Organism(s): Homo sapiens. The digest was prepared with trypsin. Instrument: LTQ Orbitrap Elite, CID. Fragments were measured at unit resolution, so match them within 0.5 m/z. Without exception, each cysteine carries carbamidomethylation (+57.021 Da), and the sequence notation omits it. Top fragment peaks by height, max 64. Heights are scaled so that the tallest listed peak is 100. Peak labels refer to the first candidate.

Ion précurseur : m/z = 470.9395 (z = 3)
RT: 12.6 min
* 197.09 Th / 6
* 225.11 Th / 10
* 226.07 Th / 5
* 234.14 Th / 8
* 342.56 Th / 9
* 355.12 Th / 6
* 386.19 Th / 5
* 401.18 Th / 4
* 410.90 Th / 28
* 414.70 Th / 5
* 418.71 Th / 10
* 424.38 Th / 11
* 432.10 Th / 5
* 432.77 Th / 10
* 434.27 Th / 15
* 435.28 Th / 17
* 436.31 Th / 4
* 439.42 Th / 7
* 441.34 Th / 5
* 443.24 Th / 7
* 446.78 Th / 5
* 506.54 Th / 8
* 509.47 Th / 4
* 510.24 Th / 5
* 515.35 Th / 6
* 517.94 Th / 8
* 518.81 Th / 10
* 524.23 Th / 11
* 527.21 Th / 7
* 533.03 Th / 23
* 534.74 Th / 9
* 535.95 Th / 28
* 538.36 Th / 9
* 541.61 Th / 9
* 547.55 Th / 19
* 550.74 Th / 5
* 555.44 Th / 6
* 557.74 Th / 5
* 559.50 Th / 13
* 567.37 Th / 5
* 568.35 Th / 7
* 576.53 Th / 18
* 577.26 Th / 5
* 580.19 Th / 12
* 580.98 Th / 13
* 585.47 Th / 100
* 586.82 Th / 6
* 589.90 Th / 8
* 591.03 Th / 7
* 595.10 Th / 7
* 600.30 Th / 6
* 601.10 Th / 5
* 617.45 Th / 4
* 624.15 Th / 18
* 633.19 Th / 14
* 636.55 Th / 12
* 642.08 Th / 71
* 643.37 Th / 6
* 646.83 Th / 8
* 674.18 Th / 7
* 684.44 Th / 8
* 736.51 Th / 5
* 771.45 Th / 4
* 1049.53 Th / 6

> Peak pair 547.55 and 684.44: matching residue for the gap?
Observed difference: 136.89. Matching residue: histidine (H). Residue mass: 137.06.

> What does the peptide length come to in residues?
Residues: 13.

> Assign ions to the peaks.
y2 = 234.14 | y4 = 434.27 | y5 = 547.55 | y6 = 684.44 | y6^2+ = 342.56 | y7 = 771.45 | y7^2+ = 386.19 | y10^2+ = 535.95 | y11^2+ = 585.47 | y12^2+ = 642.08 | b8^2+ = 432.77 | b10^2+ = 533.03 | y11-18^2+ = 576.53 | b2-17 = 225.11 | b12^2+ or y12-18^2+ = 633.19

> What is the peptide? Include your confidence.
1. KLVNGQSHISLSK (secure)

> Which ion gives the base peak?
Peak m/z 585.47 -> y11^2+: the last 11 residues (VNGQSHISLSK), charge 2+.

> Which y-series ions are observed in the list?
y2, y4, y5, y6, y7, y10, y11 and y12.